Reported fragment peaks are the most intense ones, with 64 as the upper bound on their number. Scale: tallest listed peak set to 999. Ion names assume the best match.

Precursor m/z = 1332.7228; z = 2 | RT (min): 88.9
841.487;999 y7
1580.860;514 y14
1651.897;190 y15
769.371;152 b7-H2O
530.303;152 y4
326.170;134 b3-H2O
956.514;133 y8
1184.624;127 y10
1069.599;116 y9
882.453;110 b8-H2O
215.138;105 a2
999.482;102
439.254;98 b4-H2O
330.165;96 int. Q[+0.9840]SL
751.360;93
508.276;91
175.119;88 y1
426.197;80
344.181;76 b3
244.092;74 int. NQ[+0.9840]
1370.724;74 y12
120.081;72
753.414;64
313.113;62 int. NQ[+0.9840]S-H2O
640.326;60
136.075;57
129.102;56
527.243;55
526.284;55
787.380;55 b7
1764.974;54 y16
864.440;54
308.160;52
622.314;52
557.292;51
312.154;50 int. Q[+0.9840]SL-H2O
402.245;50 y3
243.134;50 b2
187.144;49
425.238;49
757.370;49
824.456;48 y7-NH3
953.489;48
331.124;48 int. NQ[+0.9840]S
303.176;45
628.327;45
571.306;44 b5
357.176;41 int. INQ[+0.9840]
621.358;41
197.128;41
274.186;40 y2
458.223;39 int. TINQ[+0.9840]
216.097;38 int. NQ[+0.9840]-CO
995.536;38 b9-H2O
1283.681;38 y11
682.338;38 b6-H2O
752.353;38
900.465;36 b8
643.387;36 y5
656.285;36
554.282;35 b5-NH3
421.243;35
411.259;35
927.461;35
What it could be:
1. EITINQ[+0.9840]SLLAPLSVDIDPTIQQVR (confidence 60%)
2. EITIN[+0.9840]QSLLAPLSVDIDPTIQQVR (confidence 40%)
Protein match: Keratin, type II cytoskeletal 7 (Krt7, Q9DCV7)
Location: 59-82
Taxon: Mus musculus

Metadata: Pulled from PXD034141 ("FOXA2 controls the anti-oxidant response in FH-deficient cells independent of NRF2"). The sample was prepared from Mus musculus. The sample: strain: Fh1fl/fl cell line; material: cells; genotype: wild type (Fh1 floxed); time: 48 hours culture; extract: RIME immunoprecipitation, on-bead tryptic digest. Digested with trypsin. Fragmentation was carried out by HCD, with Q Exactive HF as the instrument.